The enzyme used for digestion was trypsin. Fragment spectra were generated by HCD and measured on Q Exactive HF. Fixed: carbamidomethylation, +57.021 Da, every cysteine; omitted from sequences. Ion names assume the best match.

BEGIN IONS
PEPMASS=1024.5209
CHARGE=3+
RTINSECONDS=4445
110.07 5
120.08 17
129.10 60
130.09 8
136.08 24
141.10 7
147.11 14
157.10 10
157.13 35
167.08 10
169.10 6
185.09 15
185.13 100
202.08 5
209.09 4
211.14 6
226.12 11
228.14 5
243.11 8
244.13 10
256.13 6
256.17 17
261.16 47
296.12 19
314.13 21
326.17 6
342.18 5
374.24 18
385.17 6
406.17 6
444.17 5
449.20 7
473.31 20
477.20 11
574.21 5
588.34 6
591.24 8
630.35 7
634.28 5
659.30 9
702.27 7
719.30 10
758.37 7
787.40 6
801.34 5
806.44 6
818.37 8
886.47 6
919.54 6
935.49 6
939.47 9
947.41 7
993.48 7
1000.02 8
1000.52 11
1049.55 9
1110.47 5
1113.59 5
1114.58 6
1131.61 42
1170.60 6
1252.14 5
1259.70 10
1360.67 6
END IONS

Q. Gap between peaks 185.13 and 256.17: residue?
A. The observed gap, 71.04, agrees with the residue mass of alanine (A), 71.04.

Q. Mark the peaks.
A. 120.08 (imm F) | 129.10 (y1-H2O) | 130.09 (y1-NH3) | 136.08 (imm Y) | 141.10 (int(AP-CO)) | 147.11 (y1) | 157.10 (int(PS-CO)) | 157.13 (a2) | 167.08 (int(PS-H2O)) | 169.10 (int(AP)) | 185.09 (int(PS)) | 185.13 (b2) | 202.08 (int(SN)) | 228.14 (int(QV)) | 243.11 (int(NQ)) | 244.13 (y2-NH3) | 256.13 (int(APS)) | 256.17 (b3) | 261.16 (y2) | 296.12 (int(PSE-H2O)) | 314.13 (int(PSE)) | 326.17 (int(PDL)) | 342.18 (int(NQV)) | 374.24 (y3) | 406.17 (int(YNQ)) | 473.31 (y4) | 477.20 (int(PSEY)) | 588.34 (y5) | 591.24 (int(PSEYN)) | 630.35 (y11^2) | 659.30 (int(PDLFAD)) | 719.30 (int(PSEYNQ)) | 806.44 (y7) | 919.54 (y8) | 935.49 (y16^2) | 939.47 (y24^3) | 1000.02 (y17^2) | 1000.52 (y17^2 13C) | 1049.55 (y18^2) | 1113.59 (y19^2) | 1114.58 (y10-NH3) | 1131.61 (y10) | 1170.60 (y20^2) | 1252.14 (y21^2) | 1259.70 (y11)

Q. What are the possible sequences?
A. LAAPSEYNQVEYFSNVKPDLFADVINK
Estimated confidence: 0.99